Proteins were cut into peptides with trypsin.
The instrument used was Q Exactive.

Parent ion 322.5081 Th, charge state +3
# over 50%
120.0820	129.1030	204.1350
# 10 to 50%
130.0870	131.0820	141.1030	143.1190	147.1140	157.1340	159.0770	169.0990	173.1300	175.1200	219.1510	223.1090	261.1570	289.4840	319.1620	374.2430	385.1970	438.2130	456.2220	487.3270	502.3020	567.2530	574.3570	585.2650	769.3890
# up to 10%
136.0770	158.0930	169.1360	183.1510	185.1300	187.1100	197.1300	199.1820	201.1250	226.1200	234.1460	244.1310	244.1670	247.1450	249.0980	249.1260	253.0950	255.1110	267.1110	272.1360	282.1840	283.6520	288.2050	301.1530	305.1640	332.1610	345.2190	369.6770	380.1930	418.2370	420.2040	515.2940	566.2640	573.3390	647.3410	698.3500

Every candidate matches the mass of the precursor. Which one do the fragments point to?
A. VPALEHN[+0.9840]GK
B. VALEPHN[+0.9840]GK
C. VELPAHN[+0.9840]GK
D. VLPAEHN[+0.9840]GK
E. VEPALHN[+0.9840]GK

VPALEHN[+0.9840]GK, candidate A. Matched b and y ions stand at 9 for A, 5 for B, 5 for C, 6 for D and 5 for E.

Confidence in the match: high, 99%
Identified fragments:
mz,ion
147.11,y1
204.14,y2
319.16,y3
456.22,y4
585.27,y5
698.35,y6
769.39,y7
385.20,y7^2
289.48,y8^3
197.13,b2
129.10,y1-H2O
130.09,y1-NH3
187.11,y2-NH3
301.15,y3-H2O
438.21,y4-H2O
567.25,y5-H2O
169.14,a2
282.18,internal-PAL
380.19,internal-LEH